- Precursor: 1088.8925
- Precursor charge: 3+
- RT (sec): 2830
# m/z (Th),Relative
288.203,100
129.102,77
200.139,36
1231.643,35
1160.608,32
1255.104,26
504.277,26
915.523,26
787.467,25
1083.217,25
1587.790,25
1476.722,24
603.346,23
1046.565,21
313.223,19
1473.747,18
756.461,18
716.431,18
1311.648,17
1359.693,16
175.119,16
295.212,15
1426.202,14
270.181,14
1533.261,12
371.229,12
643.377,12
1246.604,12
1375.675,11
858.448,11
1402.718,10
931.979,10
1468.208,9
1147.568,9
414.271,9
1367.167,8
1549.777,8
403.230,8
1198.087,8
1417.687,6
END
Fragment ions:
175.119	y1 +R
288.203	y2 +L
403.230	y3 +D
504.277	y4 +T
603.346	y5 +V
716.431	y6 +L
787.467	y7 +A
915.523	y8 +Q
1046.565	y9 +M
1160.608	y10 +N
1231.643	y11 +A
1359.693	y12 +Q
1473.747	y13 +N
1587.790	y14 +N
858.448	y15 2+ +K
931.979	y16 2+ +F
1147.568	y20 2+
1198.087	y21 2+ +T
1255.104	y22 2+ +N
1311.648	y23 2+ +I
1375.675	y24 2+ +Q
1426.202	y25 2+ +T
1476.722	y26 2+ +T
1533.261	y27 2+ +L
200.139	b2 +AK
313.223	b3 +L
414.271	b4 +T
643.377	b6 +TQ
756.461	b7 +I
1402.718	b13
1549.777	b14 +F
1246.604	y22-NH3 2+
1367.167	y24-NH3 2+
1417.687	y25-NH3 2+
1468.208	y26-NH3 2+
295.212	b3-H2O
1083.217	precursor-NH3 3+
Shortlist: {"AKLTTQINTSSQEFKNNQANMQALVTDLR": "99%"}
Modifications: none; Chemical formula: C137H230N42O48S; Bond coverage: 24 of 28; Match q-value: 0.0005; Protein match: Propionyl CoA carboxylase beta subunit (lpg1827, Q5ZUH1); Taxon: Legionella pneumophila; Neutral mass: 3263.656 Da

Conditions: The study covers Legionella pneumophila subsp. pneumophila and Legionella pneumophila subsp. pneumophila str. Philadelphia 1. Endogenous methylcrotonyl-CoA carboxylase from Legionella pneumophila was purified by affinity chromatography and resolved by SDS-PAGE. Excised gel bands were analysed by mass spectrometry to confirm the protein components identified in the cryo-EM structure. StrepXT affinity purification, SDS-PAGE, gel band excision, digestion, LC-MS/MS on Orbitrap Exploris 240. Experimental condition: strain: Philadelphia 1 (ATCC 33152); extract: StrepXT affinity purification, SDS-PAGE gel band. Protein digestion was performed with trypsin. Measurements were performed with Orbitrap Exploris 240 as the instrument.